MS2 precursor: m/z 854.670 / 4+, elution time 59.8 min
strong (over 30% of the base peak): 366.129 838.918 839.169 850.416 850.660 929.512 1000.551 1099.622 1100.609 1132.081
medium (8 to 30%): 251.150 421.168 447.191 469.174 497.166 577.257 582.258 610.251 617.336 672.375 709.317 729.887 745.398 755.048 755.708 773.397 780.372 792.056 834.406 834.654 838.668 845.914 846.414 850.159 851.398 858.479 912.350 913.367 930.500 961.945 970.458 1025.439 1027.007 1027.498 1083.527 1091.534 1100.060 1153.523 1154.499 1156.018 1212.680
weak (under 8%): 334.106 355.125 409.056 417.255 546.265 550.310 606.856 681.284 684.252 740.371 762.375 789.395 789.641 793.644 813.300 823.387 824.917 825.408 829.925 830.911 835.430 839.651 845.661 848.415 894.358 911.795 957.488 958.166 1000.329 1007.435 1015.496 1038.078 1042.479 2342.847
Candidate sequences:
#1 EDQSSHEVLQPLLSSSEGRPFRLGTGANM[Oxidation]EK (prob. 0.60)
#2 other (prob. 0.40)
Annotated peaks: 355.125 = b3-H2O; 577.257 = b10++; 684.252 = b6; 755.048 = y21+++; 793.644 = y29++++; 813.300 = b7; 830.911 = y15-H2O++; 835.430 = y23+++; 838.668 = prec-CH4SO++++; 838.918 = prec-CH4SO++++ isotope; 839.169 = prec-CH4SO++++ 2nd isotope; 850.159 = prec-H2O++++; 850.416 = prec-NH3++++; 850.660 = prec-NH3++++ isotope; 894.358 = b8-H2O; 912.350 = b8; 961.945 = y18-NH3++; 970.458 = y18++; 1007.435 = b9-H2O; 1025.439 = b9; 1027.007 = y19++; 1083.527 = y20++; 1132.081 = y21++; 1153.523 = b10
Probably mixed in: YSDMIVAAIQAEKNR [z=2] - 366.129 = b3; 417.255 = y3; 497.166 = b4; 610.251 = b5; 617.336 = y5; 709.317 = b6; 851.398 = b8; 858.479 = y7; 929.512 = y8; 1000.551 = y9; 1099.622 = y10

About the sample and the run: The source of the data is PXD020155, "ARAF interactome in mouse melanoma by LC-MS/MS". Species of origin: Mus musculus. Conditions of this sample: strain: NRAS-mutated mouse melanoma cells; material: cultured melanoma cells; medium: HAM F-12 with 10% fetal bovine serum; extract: anti-ARAF immunoprecipitation, on-bead tryptic digest. Digestion protease: trypsin. The fragmentation method was HCD, and the measurements were made on Q Exactive HF-X.